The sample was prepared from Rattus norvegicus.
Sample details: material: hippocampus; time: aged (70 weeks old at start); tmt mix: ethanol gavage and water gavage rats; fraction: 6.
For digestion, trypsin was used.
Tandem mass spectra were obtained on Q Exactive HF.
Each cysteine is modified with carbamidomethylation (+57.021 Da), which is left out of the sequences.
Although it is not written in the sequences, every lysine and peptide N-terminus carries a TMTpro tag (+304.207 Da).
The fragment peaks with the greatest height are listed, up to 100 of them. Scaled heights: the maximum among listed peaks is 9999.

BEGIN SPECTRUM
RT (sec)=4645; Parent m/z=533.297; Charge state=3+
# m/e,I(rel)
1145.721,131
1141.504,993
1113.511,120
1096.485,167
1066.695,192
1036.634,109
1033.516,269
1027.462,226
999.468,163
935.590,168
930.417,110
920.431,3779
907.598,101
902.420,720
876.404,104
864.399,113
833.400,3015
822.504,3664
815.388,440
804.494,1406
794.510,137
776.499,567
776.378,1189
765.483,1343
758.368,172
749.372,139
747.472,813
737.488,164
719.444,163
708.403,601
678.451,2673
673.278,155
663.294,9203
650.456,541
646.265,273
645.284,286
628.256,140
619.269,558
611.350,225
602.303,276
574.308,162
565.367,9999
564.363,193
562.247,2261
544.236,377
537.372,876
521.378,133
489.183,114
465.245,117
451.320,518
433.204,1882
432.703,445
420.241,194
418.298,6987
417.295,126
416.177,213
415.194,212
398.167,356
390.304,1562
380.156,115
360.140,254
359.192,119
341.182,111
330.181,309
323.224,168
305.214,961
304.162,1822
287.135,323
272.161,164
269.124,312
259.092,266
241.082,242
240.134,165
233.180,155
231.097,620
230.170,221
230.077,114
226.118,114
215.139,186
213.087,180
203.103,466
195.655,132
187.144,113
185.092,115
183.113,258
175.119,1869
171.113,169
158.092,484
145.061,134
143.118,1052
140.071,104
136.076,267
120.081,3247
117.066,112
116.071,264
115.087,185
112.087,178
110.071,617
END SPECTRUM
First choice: IFLSGITEEER
P(correct): 0.99
Modifications: only the fixed ones; Molecular formula: C65[13C]7H117N15[15N]2O23; Calculated monoisotopic mass: 1596.8684 Da; Share of listed intensity explained: 86%; Bonds covered: 10 of 10; Neutral mass: 1596.869 Da
Interpreted peaks: y_1 175.119, y_2 304.162, y_3 433.204, y_4 562.247, y_5 663.294, y_6 776.378, y_7 833.400, y_8 920.431, y_9 1033.516, b_1 418.298, b_2 565.367, b_3 678.451, b_4 765.483, b_5 822.504, b_6 935.590, b_7 1036.634, y_1-17 158.092, y_2-17 287.135, y_3-18 415.194, y_3-17 416.177, y_4-18 544.236, y_5-18 645.284, y_5-17 646.265, y_6-18 758.368, y_7-18 815.388, y_8-18 902.420, b_4-18 747.472, b_5-18 804.494, a_1 390.304, a_2 537.372, a_3 650.456, a_4 737.488, a_5 794.510, a_6 907.598, internal SG-28 117.066, internal GI-28 143.118, internal SG 145.061, internal GI 171.113, internal IT-28 187.144, internal TE-28 203.103, internal TE-18 213.087, internal IT 215.139, internal TE 231.097, internal EE-18 241.082, internal EE 259.092, internal GIT 272.161, internal SGIT 359.192, internal TEE 360.140, internal TEEE 489.183, immonium R-17 112.087, immonium F 120.081, cleaved tag 305.214